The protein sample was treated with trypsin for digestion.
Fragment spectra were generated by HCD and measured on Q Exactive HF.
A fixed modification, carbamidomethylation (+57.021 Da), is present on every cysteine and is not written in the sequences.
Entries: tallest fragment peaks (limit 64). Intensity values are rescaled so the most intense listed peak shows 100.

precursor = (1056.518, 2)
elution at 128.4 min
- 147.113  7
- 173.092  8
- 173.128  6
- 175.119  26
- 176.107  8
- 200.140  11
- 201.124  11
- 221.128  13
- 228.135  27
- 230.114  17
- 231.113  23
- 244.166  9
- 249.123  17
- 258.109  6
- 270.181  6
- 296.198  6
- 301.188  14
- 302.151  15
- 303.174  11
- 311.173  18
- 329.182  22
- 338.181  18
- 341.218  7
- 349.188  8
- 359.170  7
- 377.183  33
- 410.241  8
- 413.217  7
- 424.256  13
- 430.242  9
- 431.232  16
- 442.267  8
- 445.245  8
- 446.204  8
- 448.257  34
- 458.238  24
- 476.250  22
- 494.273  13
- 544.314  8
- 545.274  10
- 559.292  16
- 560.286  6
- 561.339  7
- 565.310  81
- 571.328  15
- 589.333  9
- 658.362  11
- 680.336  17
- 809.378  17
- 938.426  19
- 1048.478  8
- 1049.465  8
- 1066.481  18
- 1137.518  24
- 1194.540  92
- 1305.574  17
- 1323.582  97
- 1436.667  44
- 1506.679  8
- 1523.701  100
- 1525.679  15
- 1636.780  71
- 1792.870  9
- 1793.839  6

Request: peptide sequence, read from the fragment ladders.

Precursor m/z = 1056.518, charge = 2+, neutral mass = 2111.021 Da.

y series (read from the C-terminus; start 19.018, water plus a proton):
y1 175.119: +156.101 = R
y2 338.181: +163.062 = Y
y? 494.273: +156.092 = possibly R, or G + V
y? 565.310: +71.037 = A
y? 680.336: +115.026 = D
y? 809.378: +129.042 = E
y? 938.426: +129.048 = E
y? 1066.481: +128.055 = Q
y? 1137.518: +71.037 = A
y? 1194.540: +57.022 = G
y? 1323.582: +129.042 = E
y? 1436.667: +113.085 = L/I
y? 1523.701: +87.034 = S
y? 1636.780: +113.079 = L/I
y? 1792.870: +156.090 = possibly R, or G + V
From: last y ion; to: whole peptide (MH+); difference: 319.16 = possibly R + Y

b ions: N-terminus first, starting mass one proton (1.007):
b2 249.123: +248.116 = possibly F + T
b? 377.183: +128.060 = possibly Q, or A + G
b? 476.250: +99.067 = V
b? 589.333: +113.083 = L/I

Joining the ladders at b 249.123 and y 1792.870: 71.04 = A
Joining the ladders at b 377.183 and y 1792.870: 57.02 = G

Partial sequence: [248.116]AGVLSLEGAQEEDA[156.092]YR. I and L are not distinguished.

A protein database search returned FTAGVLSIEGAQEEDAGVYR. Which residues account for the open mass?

248.116: FT, 248.116 by calculation
156.092: GV, 156.090 by calculation
Total: 2111.017 Da calculated, 2111.021 Da from the precursor.

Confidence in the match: 99%
Labelled peaks:
173.092	internal TA
173.128	internal LS-CO
175.119	y1
201.124	internal LS
221.128	a2
228.135	internal AGV
230.114	internal TAG
231.113	b2-H2O
249.123	b2
258.109	internal QE
270.181	internal GVL
302.151	b3-H2O
329.182	internal TAGV
338.181	y2
341.218	internal AGVL
349.188	a4
359.170	b4-H2O
377.183	b4
448.257	a5
458.238	b5-H2O
476.250	b5
494.273	y4
561.339	a6
565.310	y5
571.328	b6-H2O
589.333	b6
658.362	b7-H2O
680.336	y6
809.378	y7
938.426	y8
1048.478	y9-H2O
1066.481	y9
1137.518	y10
1194.540	y11
1305.574	y12-H2O
1323.582	y12
1436.667	y13
1506.679	y14-NH3
1523.701	y14
1636.780	y15
1792.870	y17